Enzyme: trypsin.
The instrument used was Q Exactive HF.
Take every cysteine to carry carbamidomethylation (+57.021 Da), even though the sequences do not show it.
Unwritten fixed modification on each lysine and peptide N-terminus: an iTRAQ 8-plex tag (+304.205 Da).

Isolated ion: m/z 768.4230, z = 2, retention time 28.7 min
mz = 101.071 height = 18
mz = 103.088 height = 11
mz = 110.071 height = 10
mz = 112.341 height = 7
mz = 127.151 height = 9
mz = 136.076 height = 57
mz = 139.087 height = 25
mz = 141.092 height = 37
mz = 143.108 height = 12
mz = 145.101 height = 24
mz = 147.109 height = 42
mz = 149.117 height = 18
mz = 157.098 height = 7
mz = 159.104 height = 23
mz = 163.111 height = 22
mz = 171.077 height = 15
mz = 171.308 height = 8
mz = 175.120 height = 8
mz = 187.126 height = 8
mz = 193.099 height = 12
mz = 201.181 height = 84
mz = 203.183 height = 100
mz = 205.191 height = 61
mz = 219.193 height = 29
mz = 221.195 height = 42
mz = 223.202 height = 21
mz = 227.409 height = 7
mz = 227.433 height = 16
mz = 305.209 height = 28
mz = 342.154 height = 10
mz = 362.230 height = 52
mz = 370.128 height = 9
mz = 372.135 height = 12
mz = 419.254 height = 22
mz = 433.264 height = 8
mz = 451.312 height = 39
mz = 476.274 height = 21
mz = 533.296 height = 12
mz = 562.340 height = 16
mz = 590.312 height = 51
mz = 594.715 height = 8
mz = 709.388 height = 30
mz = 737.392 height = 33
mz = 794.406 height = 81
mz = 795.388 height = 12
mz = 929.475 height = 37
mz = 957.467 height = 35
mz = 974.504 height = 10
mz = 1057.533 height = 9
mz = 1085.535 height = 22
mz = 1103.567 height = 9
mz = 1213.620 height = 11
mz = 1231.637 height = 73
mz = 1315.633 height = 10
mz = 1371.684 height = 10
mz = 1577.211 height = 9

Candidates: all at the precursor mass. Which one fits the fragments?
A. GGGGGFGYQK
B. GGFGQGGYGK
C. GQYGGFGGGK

Best fit: A

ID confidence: 99%
Ion assignments: {"794.406": "b7", "136.076": "imm Y", "362.230": "b1", "590.312": "b5", "451.312": "y1", "929.475": "a8", "957.467": "b8", "737.392": "b6", "709.388": "a6", "305.209": "intact tag", "419.254": "b2", "1085.535": "b9", "476.274": "b3", "101.071": "imm Q", "562.340": "y2-NH3", "533.296": "b4", "1057.533": "a9"}